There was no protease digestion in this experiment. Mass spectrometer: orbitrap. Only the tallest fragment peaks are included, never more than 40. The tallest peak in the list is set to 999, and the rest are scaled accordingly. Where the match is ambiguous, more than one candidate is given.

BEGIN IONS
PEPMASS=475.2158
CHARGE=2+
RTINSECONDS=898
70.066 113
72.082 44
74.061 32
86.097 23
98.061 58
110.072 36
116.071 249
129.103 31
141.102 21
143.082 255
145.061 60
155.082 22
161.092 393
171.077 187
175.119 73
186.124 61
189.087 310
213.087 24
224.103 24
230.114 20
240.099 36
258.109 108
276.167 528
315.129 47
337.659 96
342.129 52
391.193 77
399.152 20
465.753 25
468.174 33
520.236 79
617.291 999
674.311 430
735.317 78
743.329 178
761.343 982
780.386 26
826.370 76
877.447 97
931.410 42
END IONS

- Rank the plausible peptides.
  STSGPEDTR (confidence 99%)

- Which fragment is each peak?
  617.29 → y5
761.34 → y7
276.17 → y2
674.31 → y6
161.09 → a2
189.09 → b2
171.08 → b2-H2O
743.33 → y7-H2O
70.07 → immonium P
258.11 → b3-H2O
337.66 → y6 2+
520.24 → y4
391.19 → y3
175.12 → y1
145.06 → internal-SG
342.13 → internal-PED
315.13 → b4-H2O
74.06 → immonium T
155.08 → internal-GP
399.15 → internal-GPED

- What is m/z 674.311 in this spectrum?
  The m/z 674.311 peak is y6, meaning the last 6 residues (GPEDTR), charge 1+.

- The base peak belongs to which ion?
  The signal at m/z 617.291 is annotated y5: the last 5 residues (PEDTR), charge 1+.

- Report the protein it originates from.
  Mitogen-activated protein kinase kinase kinase kinase 4 (MAP4K4, O95819), residues 789 to 797.